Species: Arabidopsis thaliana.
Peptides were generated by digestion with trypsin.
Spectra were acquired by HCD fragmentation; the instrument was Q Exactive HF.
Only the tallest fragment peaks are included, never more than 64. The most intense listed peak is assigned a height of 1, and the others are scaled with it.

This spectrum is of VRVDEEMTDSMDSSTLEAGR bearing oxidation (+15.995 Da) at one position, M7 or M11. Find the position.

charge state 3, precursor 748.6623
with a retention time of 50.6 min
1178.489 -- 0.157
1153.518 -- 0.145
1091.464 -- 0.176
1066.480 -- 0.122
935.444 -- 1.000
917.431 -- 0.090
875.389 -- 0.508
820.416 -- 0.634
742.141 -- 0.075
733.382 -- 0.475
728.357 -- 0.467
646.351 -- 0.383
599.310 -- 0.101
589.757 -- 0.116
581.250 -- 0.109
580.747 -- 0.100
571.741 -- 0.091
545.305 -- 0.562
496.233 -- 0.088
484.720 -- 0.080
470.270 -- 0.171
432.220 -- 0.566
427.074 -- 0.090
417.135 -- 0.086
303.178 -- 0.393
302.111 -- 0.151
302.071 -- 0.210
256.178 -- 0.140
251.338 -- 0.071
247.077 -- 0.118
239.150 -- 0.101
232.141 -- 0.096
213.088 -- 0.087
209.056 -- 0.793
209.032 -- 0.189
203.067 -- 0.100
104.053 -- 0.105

b7 at 875.389, b9 at 1091.464 and b10 at 1178.489 will fit M7 but will not fit M11. M7 carries the modification: VRVDEEM[+15.9949]TDSMDSSTLEAGR.

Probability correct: 0.99
Fragment ions: 104.053 = M immonium; 203.067 = int. DS; 232.141 = y2; 239.150 = b2-NH3; 247.077 = int. MD; 256.178 = b2; 303.178 = y3; 432.220 = y4; 470.270 = b4; 545.305 = y5; 580.747 = b10-H2O²⁺; 581.250 = b10-H2O²⁺ 13C; 589.757 = b10²⁺; 599.310 = b5; 646.351 = y6; 728.357 = b6; 733.382 = y7; 820.416 = y8; 875.389 = b7; 917.431 = y9-H2O; 935.444 = y9; 1066.480 = y10; 1091.464 = b9; 1153.518 = y11; 1178.489 = b10